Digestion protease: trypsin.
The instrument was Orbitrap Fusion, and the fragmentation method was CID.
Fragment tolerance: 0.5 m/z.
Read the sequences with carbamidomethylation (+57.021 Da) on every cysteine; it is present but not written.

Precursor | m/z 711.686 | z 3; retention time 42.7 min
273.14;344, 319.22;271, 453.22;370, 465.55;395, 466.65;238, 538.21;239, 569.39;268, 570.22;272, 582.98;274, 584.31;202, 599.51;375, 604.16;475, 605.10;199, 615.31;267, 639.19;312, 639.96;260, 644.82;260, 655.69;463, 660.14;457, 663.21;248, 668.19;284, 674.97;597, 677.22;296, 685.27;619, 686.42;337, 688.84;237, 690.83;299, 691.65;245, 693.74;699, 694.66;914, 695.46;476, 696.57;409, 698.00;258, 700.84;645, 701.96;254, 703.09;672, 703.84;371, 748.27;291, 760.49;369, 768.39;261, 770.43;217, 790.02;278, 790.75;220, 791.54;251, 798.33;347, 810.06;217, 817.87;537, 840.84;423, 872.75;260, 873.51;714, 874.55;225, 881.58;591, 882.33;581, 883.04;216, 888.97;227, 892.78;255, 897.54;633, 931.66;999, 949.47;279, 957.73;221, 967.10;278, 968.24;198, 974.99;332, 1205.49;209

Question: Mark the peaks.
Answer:
y3	319.22
y5	570.22
y6	685.27
y7	798.33
y10 2+	604.16
y14 2+	817.87
y15 2+	881.58
y17 3+	644.82
b3	273.14
b6	599.51
b12 2+ or y6-NH3	668.19
y6 isotope	686.42

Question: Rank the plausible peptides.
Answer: SNAVQVQKAYDMIDNHGSR (firm)

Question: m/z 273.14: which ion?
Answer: m/z 273.14 is due to b3, that is, the first 3 residues (SNA), charge 1+.